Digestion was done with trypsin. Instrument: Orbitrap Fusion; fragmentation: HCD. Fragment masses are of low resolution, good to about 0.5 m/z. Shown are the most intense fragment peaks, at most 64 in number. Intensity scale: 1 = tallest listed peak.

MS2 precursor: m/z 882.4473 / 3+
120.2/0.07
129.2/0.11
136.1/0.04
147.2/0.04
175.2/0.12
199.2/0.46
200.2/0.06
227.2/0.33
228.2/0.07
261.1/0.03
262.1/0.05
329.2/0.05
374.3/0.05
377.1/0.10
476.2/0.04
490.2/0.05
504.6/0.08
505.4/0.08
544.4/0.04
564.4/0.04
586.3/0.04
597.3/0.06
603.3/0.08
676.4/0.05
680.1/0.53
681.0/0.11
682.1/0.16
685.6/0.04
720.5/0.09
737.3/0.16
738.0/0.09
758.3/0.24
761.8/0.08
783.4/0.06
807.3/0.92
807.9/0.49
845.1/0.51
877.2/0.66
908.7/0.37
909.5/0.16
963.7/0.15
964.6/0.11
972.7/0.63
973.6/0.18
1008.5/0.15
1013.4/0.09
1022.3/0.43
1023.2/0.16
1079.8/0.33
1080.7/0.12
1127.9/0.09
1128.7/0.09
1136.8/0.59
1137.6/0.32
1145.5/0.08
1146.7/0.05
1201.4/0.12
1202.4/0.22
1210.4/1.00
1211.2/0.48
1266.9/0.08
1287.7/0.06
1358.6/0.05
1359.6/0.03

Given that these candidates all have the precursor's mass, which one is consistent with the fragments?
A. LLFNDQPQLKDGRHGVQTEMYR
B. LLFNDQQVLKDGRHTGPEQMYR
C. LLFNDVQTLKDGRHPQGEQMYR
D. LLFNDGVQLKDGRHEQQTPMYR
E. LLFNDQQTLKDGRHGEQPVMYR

LLFNDVQTLKDGRHPQGEQMYR, listed as C. Per candidate, the matched b and y ions number 13 for A, 10 for B, 21 for C, 11 for D and 11 for E.

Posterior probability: 0.99
Explained peaks:
| m/z | ion |
|---|---|
| 120.2 | immonium F |
| 136.1 | immonium Y |
| 175.2 | y1 |
| 199.2 | a2 |
| 227.2 | b2 |
| 374.3 | b3 |
| 504.6 | y8 2+ |
| 586.3 | b5-NH3 |
| 597.3 | y4 |
| 603.3 | b5 |
| 680.1 | y11 2+ |
| 682.1 | y17 3+ |
| 720.5 | y18 3+ or b19-H2O 3+ |
| 737.3 | y12 2+ |
| 758.3 | y19 3+ |
| 783.4 | y6 |
| 807.3 | y20 3+ |
| 845.1 | y21 3+ |
| 908.7 | y15 2+ |
| 963.7 | y16-H2O 2+ |
| 972.7 | y16 2+ |
| 1008.5 | y8 |
| 1013.4 | y17-H2O 2+ or y17-NH3 2+ |
| 1022.3 | y17 2+ |
| 1079.8 | y18 2+ |
| 1136.8 | y19 2+ |
| 1145.5 | y9 |
| 1146.7 | y9 isotope |
| 1210.4 | y20 2+ |
| 1266.9 | y21 2+ |
| 1287.7 | b11 |
| 1358.6 | y11 |
| 1359.6 | y11 isotope |